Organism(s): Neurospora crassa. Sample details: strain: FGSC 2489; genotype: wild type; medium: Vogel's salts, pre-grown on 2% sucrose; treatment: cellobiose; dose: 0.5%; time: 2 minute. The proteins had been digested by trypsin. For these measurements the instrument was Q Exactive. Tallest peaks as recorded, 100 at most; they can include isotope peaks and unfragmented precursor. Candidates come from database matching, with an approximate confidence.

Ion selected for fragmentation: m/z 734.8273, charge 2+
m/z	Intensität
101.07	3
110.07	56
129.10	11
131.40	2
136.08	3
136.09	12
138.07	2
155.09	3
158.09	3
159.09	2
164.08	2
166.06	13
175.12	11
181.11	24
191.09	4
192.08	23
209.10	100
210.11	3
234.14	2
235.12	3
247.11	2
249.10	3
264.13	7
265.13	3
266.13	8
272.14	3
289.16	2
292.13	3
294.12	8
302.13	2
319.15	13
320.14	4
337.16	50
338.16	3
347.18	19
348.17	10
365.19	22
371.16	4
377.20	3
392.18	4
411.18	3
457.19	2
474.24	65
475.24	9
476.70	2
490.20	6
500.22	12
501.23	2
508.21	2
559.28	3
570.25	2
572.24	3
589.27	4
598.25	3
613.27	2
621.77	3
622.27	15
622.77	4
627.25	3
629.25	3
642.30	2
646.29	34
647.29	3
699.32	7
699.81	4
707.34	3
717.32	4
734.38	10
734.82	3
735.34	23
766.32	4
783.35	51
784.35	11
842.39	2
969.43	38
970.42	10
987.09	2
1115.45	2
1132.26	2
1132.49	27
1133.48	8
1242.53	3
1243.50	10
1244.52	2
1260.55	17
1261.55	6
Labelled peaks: 175.12 y(1) +R | 289.16 y(2) +N | 474.24 y(4) +GQ | 589.27 y(5) +D | 646.29 y(6) +G | 783.35 y(7) +H | 392.18 y(7)++ | 969.43 y(8) +W | 1132.49 y(9) +Y | 1260.55 y(10) +Q | 699.32 y(11)++ +H | 209.10 b(2) +AH | 337.16 b(3) +Q | 500.22 b(4) +Y | 158.09 y(1)-NH3 | 272.14 y(2)-NH3 | 572.24 y(5)-NH3 | 766.32 y(7)-NH3 | 476.70 y(8)-NH3++ | 1115.45 y(9)-NH3 | 621.77 y(10)-H2O++ | 622.27 y(10)-NH3++ | 191.09 b(2)-H2O | 319.15 b(3)-H2O | 320.14 b(3)-NH3 | 181.11 a(2) | 264.13 internal QY-CO | 266.13 internal HQ | 292.13 internal QY | 101.07 imm. Q | 110.07 imm. H | 136.08 imm. Y | 159.09 imm. W | 210.11 b(2) isotope | 338.16 b(3) isotope | 622.77 y(10)-NH3++ isotope | 647.29 y(6) isotope | 784.35 y(7) isotope
Likeliest peptide: AHQYWHGDGQNR
Confidence: very high, 99%
Could also be: -
PTMs: none
Precursor error: +0.6 ppm
Intensity explained: 68%
Backbone bonds with an ion: 10 of 11
Source protein: Carnitine O-acetyltransferase, mitochondrial (NCU08002, Q7SAN8)
Residues: 326-337
Protein's organism: Neurospora crassa